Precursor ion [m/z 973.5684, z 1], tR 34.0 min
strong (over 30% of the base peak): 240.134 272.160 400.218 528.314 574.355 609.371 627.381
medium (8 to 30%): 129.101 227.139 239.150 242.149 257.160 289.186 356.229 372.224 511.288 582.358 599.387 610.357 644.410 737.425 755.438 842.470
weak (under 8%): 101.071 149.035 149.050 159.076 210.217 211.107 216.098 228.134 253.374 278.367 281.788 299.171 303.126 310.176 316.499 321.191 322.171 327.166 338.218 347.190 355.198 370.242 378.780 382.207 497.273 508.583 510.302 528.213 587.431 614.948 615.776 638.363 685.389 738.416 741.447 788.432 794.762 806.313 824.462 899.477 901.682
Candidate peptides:
- TGLQKVQSL, probability 0.99
Modified residues: none
Monoisotopic mass: 972.5604 Da
Precursor error: +0.7 ppm
Explained intensity: 67%
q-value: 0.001
Protein's organism: Homo sapiens
Precursor neutral mass: 972.561 Da
Assignments: {"101.071": "immonium Q", "159.076": "b2", "216.098": "internal QS", "228.134": "internal VQ", "242.149": "internal LQ", "257.160": "internal QK", "272.160": "b3", "299.171": "internal GLQ", "347.190": "y3", "356.229": "internal QKV", "370.242": "internal LQK", "372.224": "a4", "382.207": "b4-H2O", "400.218": "b4", "510.302": "b5-H2O", "511.288": "b5-NH3", "528.314": "b5", "574.355": "y5", "599.387": "a6", "609.371": "b6-H2O", "610.357": "b6-NH3", "627.381": "b6", "685.389": "y6-NH3", "737.425": "b7-H2O", "738.416": "b7-NH3", "755.438": "b7", "824.462": "b8-H2O", "842.470": "b8"}

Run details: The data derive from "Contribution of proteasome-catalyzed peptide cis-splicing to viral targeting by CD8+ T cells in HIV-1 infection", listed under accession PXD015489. Species: Homo sapiens. Sample details: strain: C8166; material: T cell line cells; treatment: HIV-1 IIIB infection; extract: HLA class I-bound peptides (W6/32 immunoprecipitation). Digestion protocol: none (no protease). Instrument: Orbitrap Fusion Lumos.